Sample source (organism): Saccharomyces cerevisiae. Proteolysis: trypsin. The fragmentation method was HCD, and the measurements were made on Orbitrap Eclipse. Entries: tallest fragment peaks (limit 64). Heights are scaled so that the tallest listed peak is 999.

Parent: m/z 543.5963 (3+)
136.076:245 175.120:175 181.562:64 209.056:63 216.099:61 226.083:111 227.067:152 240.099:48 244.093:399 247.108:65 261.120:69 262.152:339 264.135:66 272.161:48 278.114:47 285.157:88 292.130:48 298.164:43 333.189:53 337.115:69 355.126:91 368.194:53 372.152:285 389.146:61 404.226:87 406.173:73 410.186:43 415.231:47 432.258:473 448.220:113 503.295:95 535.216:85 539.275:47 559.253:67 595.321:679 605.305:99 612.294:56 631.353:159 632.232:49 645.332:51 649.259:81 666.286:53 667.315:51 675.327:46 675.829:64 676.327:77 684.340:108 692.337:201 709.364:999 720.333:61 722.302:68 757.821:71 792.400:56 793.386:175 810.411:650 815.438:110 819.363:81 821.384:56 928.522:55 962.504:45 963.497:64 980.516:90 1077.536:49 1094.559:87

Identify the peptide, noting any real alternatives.
DQQYNK[Acetyl]TNYK[Acetyl]SR
Match confidence: 90%
Competing matches: none in contention

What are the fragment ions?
[(136.076, "immonium Y"), (175.120, "y1+"), (216.099, "a2+"), (226.083, "b2-H2O+"), (227.067, "b2-NH3+"), (244.093, "b2+"), (262.152, "y2+"), (264.135, "int QY-CO"), (272.161, "int K[Acetyl]T"), (278.114, "int YN"), (285.157, "int NK[Acetyl]"), (292.130, "int QY"), (298.164, "y4++"), (355.126, "b3-NH3+"), (372.152, "b3+"), (406.173, "int QYN"), (410.186, "b6++"), (415.231, "y3-NH3+"), (432.258, "y3+"), (448.220, "int YNK[Acetyl]"), (535.216, "b4+"), (539.275, "y8-NH3++"), (595.321, "y4+"), (632.232, "b5-NH3+"), (649.259, "b5+"), (684.340, "y10-H2O++"), (692.337, "y5-NH3+"), (709.364, "y5+"), (792.400, "y6-H2O+"), (793.386, "y6-NH3+"), (810.411, "y6+"), (819.363, "b6+"), (962.504, "y7-H2O+"), (963.497, "y7-NH3+"), (980.516, "y7+"), (1077.536, "y8-NH3+"), (1094.559, "y8+")]